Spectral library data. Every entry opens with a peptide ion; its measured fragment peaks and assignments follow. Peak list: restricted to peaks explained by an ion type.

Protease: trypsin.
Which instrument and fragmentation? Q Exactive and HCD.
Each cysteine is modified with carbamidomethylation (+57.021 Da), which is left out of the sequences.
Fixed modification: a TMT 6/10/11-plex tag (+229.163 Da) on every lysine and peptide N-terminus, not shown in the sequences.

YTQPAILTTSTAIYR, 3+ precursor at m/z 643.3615
x=101.071 y=11 immonium Q,
x=136.076 y=30 immonium Y,
x=158.092 y=9 y1-NH3,
x=175.119 y=35 y1,
x=230.170 y=100 whole tag,
x=321.155 y=10 y2-NH3,
x=338.183 y=5 y2,
x=393.233 y=10 b1,
x=476.272 y=6 b2-H2O,
x=494.280 y=18 b2,
x=522.304 y=9 y4,
x=594.345 y=8 a3,
x=622.340 y=100 b3,
x=710.383 y=19 y6,
x=762.436 y=9 a5,
x=790.429 y=60 b5,
x=811.430 y=25 y7,
x=875.523 y=6 a6,
x=903.513 y=19 b6,
x=912.478 y=33 y8,
x=1025.561 y=21 y9,
x=1138.645 y=9 y10
Confidence: 99%

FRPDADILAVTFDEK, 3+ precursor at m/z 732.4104
x=120.081 y=24 immonium F,
x=143.118 y=6 int AV-CO,
x=157.133 y=2 int LA-CO,
x=171.112 y=4 int AV,
x=173.128 y=3 int VT-CO,
x=185.128 y=4 int LA,
x=201.123 y=3 int VT,
x=221.128 y=16 int TF-CO,
x=230.170 y=34 whole tag,
x=249.123 y=3 int TF,
x=263.102 y=3 int FD,
x=267.173 y=3 b2++,
x=364.150 y=3 int TFD,
x=373.212 y=26 b4++,
x=376.275 y=28 y1,
x=457.238 y=3 b6-H2O++,
x=466.245 y=100 b6++,
x=487.307 y=6 y2-H2O,
x=505.318 y=43 y2,
x=516.312 y=5 b2-NH3,
x=522.787 y=29 b7++,
x=533.338 y=3 b2,
x=579.329 y=53 b8++,
x=614.847 y=54 b9++,
x=620.345 y=37 y3,
x=664.381 y=11 b10++,
x=705.899 y=7 b11-H2O++,
x=714.905 y=3 b11++,
x=728.393 y=3 b4-NH3,
x=745.418 y=6 b4,
x=767.413 y=28 y4,
x=850.446 y=3 y5-H2O,
x=868.460 y=40 y5,
x=914.455 y=8 b6-NH3,
x=931.482 y=21 b6,
x=967.528 y=12 y6,
x=1020.549 y=3 y7-H2O,
x=1027.541 y=3 b7-NH3,
x=1038.565 y=10 y7,
x=1044.566 y=12 b7,
x=1129.654 y=4 a8,
x=1151.652 y=3 y8,
x=1157.650 y=6 b8,
x=1200.693 y=8 a9,
x=1228.686 y=14 b9,
x=1264.731 y=2 y9
Confidence: 99%